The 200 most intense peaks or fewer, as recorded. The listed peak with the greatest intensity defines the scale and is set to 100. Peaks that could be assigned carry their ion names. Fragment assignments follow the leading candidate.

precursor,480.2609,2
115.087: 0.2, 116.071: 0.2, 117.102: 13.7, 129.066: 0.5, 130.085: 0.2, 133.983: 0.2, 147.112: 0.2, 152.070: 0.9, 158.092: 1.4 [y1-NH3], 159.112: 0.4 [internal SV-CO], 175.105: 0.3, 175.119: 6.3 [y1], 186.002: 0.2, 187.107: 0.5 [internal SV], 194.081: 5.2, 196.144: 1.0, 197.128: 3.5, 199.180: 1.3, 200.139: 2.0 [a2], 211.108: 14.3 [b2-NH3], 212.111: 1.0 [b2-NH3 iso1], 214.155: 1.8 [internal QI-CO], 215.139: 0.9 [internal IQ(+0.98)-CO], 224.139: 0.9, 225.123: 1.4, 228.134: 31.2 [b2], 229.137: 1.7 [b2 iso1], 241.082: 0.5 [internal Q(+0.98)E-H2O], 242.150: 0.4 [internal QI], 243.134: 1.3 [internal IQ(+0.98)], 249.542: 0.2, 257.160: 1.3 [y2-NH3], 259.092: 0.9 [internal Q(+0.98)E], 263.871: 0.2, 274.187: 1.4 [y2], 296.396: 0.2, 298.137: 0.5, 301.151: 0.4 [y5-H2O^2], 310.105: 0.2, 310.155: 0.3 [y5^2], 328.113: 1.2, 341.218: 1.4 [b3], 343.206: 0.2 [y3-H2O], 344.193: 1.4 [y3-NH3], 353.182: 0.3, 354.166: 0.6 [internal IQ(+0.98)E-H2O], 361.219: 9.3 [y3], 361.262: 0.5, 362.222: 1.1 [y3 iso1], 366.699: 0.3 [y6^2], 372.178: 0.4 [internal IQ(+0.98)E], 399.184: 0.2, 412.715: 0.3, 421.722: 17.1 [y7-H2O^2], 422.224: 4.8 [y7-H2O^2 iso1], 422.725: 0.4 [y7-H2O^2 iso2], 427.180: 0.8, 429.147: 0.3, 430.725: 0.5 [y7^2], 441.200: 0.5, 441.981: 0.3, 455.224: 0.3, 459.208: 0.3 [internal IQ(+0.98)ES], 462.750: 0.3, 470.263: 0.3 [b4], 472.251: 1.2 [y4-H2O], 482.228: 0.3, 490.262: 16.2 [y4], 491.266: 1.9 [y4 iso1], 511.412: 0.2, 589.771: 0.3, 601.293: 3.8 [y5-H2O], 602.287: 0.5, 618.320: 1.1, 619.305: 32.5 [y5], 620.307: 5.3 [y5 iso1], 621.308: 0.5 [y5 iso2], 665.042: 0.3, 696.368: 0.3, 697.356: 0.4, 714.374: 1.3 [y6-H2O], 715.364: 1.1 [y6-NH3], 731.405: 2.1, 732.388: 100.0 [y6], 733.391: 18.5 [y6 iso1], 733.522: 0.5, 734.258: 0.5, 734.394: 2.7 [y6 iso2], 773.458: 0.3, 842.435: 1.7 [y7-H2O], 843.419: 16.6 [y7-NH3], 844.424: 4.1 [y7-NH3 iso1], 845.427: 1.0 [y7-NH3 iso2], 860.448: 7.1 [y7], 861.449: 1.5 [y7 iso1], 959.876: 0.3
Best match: VQIQ(+0.98)ESVR
Chance of being right: 99%
Mods: deamidation on Q4
Share of listed intensity explained: 88%
Source protein: Phosphoribosyl pyrophosphate synthase-associated protein 2 (PRPSAP2, O60256)
Species: Homo sapiens
Order not shown by the fragments: none

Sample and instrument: The sample was obtained from Homo sapiens. Digestion: trypsin. Precursor fragmentation: HCD.